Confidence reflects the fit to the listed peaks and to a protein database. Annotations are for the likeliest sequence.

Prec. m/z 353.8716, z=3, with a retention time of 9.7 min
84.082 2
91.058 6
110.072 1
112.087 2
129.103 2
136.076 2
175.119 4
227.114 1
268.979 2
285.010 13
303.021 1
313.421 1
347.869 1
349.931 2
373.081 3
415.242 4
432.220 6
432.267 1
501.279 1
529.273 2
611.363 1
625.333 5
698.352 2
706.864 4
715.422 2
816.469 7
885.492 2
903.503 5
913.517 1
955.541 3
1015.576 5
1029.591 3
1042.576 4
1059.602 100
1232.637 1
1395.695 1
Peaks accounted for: 1059.602 (prec) | 816.469 (y7) | 432.220 (b4) | 415.242 (y3-NH3) | 175.119 (y1) | 955.541 (y8-NH3) | 885.492 (b8) | 529.273 (b5) | 112.087 (imm R-NH3) | 715.422 (y6) | 611.363 (y5-NH3) | 347.869 (prec-H2O^3) | 501.279 (a5) | 432.267 (y3) | 227.114 (b2-NH3)
Leading candidate: SRTSPVTRR [firm, 99%]
Mods: none
Precursor mass error: -1.4 ppm
Share of listed intensity explained: 67%
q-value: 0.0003
Order not fixed by the main ion series: S1-R2, T7-R8

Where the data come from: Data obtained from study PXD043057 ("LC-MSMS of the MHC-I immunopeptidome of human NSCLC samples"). Organism of origin: Homo sapiens. Sample details: material: lung tumor tissue; clinical group: non-small cell lung carcinoma; extract: MHC class I immunoprecipitation (W6/32), eluted peptides. No digest: the peptides were measured without adding a protease. The instrument used was orbitrap.